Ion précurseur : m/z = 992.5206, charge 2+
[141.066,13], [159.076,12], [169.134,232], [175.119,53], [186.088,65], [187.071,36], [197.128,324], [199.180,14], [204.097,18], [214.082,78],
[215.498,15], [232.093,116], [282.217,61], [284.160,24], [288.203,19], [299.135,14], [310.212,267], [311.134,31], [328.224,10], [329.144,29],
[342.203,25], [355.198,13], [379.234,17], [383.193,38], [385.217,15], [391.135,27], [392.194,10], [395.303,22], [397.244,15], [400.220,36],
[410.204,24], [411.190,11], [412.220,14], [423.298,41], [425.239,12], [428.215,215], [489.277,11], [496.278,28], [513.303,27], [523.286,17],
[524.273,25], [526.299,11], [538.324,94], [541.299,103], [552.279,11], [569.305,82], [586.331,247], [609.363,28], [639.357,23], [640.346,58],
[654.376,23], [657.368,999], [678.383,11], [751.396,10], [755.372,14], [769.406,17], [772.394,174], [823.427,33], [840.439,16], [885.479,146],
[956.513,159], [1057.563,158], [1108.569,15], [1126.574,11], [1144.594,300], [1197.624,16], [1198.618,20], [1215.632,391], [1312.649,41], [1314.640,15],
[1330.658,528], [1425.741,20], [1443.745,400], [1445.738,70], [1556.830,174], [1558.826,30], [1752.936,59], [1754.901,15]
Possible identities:
1. [Carbamidomethyl]-SSPVIIDASTAIDAPSNLR - 0.50
2. something unlisted - 0.50
Ion assignments: 141.066 -> internal AS-18 | 159.076 -> internal AS | 169.134 -> internal PV-28 | 175.119 -> y1 | 187.071 -> internal DA | 197.128 -> internal PV | 204.097 -> a2 | 214.082 -> b2-18 | 232.093 -> b2 | 284.160 -> internal SPV | 288.203 -> y2 | 299.135 -> internal PSN | 310.212 -> internal PVI | 311.134 -> b3-18 | 329.144 -> b3 | 342.203 -> internal IID | 385.217 -> y3-17 | 397.244 -> internal SPVI | 400.220 -> a4 | 410.204 -> b4-18 | 412.220 -> internal PSNL | 423.298 -> internal PVII | 428.215 -> b4 | 489.277 -> y4 | 513.303 -> a5 | 523.286 -> b5-18 | 538.324 -> internal PVIID | 541.299 -> b5 | 569.305 -> y5-17 | 586.331 -> y5 | 609.363 -> internal PVIIDA | 639.357 -> y6-18 | 640.346 -> y6-17 | 654.376 -> b6 | 657.368 -> y6 | 751.396 -> b7-18 | 755.372 -> y7-17 | 769.406 -> b7 | 772.394 -> y7 | 840.439 -> b8 | 885.479 -> y8 | 956.513 -> y9 | 1057.563 -> y10 | 1126.574 -> y11-18 | 1144.594 -> y11 | 1197.624 -> y12-18 | 1198.618 -> y12-17 | 1215.632 -> y12 | 1312.649 -> y13-18 | 1330.658 -> y13 | 1425.741 -> y14-18 | 1443.745 -> y14 | 1556.830 -> y15 | 1752.936 -> y17

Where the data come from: The specimen is from Mus musculus. Sample details: strain: C57BL/6; material: knee joint cartilage; health: osteoarthritis (anterior cruciate ligament transection). Proteins were proteolysed with trypsin. For these measurements the instrument was Q Exactive HF.